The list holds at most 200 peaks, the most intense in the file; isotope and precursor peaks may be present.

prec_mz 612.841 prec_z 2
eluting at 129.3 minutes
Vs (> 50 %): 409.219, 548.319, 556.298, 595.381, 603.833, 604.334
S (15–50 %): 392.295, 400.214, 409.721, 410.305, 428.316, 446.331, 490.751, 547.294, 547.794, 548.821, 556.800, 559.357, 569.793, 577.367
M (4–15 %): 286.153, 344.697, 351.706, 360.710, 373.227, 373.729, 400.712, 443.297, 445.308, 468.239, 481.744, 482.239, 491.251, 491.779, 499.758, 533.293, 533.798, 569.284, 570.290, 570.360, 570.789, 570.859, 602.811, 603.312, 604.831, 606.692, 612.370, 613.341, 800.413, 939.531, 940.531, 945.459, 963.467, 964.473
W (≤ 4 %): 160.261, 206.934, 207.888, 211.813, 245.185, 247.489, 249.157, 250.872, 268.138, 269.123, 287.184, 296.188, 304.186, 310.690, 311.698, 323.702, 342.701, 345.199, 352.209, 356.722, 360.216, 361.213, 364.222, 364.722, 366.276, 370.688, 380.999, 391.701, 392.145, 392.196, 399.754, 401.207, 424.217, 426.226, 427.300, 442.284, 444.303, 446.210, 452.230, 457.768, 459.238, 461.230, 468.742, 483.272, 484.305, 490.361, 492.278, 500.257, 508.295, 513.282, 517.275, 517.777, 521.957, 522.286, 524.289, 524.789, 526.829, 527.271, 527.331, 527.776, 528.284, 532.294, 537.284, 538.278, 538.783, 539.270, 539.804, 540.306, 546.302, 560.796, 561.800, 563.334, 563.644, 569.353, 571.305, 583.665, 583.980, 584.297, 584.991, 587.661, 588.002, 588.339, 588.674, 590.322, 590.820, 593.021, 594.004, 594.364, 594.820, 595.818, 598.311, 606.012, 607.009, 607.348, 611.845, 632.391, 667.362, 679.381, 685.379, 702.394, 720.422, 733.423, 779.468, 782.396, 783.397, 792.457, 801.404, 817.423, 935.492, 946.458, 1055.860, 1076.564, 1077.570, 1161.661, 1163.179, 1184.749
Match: ERFLRDYIL
How sure: 0.99
Modifications: none; Formula: C57H89N15O15; Theoretical neutral mass: 1223.6663 Da; From protein: Protein KRI1 homolog (KRI1, Q8N9T8); Position in protein: 237-245
Fragment ions: 245.19 y2 | 268.14 b2-H2O | 269.12 b2-NH3 | 286.15 b2 | 342.70 b5-H2O^2+ | 351.71 b5^2+ | 352.21 b5^2+ 13C | 400.21 b6-H2O^2+ | 400.71 b6-H2O^2+ 13C | 409.22 b6^2+ | 409.72 b6^2+ 13C | 481.74 b7-H2O^2+ | 482.24 b7-NH3^2+ | 490.75 b7^2+ | 491.25 b7^2+ 13C | 538.28 b8-H2O^2+ | 538.78 b8-NH3^2+ | 539.80 y8-NH3^2+ | 540.31 y8-NH3^2+ 13C | 546.30 b4 | 547.29 b8^2+ | 547.79 b8^2+ 13C | 548.32 y8^2+ | 548.82 y8^2+ 13C | 603.83 precursor-H2O^2+ | 604.33 precursor-H2O^2+ 13C | 604.83 precursor-H2O^2+ 13C2 | 679.38 y5 | 685.38 b5-NH3 | 702.39 b5 | 792.46 y6 | 800.41 b6-NH3 | 817.42 b6 | 939.53 y7 | 940.53 y7 13C | 963.47 b7-NH3 | 964.47 b7-NH3 13C | 1076.56 b8-NH3 | 1077.57 b8-NH3 13C

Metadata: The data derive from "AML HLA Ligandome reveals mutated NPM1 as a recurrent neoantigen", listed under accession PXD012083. Sample organism: Homo sapiens. Sample conditions: material: peripheral blood mononuclear cells; clinical group: acute myeloid leukemia; extract: HLA-bound peptides (immunoprecipitation). The peptides under study were measured in the absence of a protease digestion step. The fragments were produced by CID.